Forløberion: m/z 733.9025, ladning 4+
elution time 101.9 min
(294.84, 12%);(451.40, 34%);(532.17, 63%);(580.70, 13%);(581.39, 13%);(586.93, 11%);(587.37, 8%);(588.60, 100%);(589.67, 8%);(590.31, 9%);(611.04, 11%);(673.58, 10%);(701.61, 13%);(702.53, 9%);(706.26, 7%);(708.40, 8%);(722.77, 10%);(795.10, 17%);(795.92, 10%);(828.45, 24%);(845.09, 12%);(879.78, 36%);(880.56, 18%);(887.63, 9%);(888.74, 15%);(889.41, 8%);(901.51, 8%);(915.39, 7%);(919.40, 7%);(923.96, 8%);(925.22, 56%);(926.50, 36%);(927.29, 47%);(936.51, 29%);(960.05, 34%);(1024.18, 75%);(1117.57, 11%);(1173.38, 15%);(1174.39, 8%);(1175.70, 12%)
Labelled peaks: 294.84 (y2²⁺) | 451.40 (y1) | 532.17 (b6²⁺) | 586.93 (y13³⁺) | 588.60 (y2) | 589.67 (y2 iso1) | 673.58 (y9²⁺) | 701.61 (y3) | 828.45 (b19³⁺) | 845.09 (b12²⁺) | 879.78 (y13²⁺) | 887.63 (y4) | 888.74 (b13²⁺) | 923.96 (b14²⁺) | 927.29 (y14-H2O²⁺) | 1173.38 (b18²⁺) | 1175.70 (b7)
Putative IDs: {"[+304.2071]-RFPLEDIPADETSAAQWLHK[+304.2071]": 0.99}
Mass error: +2.4 ppm; Share of listed intensity explained: 51%; Bond coverage: 10 of 19; Protein match: 1-acyl-sn-glycerol-3-phosphate acyltransferase gamma (Agpat3, Q9D517); Location: 257-276

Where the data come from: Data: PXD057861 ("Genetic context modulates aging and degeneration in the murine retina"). Taxonomy: Mus musculus. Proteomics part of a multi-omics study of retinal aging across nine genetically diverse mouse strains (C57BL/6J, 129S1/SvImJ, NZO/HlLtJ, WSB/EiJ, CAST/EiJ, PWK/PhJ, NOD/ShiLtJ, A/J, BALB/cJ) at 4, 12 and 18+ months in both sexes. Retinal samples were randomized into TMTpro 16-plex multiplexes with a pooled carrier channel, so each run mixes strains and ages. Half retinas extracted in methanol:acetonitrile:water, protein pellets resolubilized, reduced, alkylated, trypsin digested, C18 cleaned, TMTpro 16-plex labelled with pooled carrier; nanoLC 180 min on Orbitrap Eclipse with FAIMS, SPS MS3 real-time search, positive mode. Conditions of this sample: material: retina; mixed conditions: nine mouse strains at 4, 12 and 18 months, both sexes, plus pooled carrier channel. The protein sample was treated with trypsin for digestion. Acquisition details: instrument Orbitrap Eclipse, fragmentation CID. Fragment masses are of low resolution, good to about 0.5 m/z.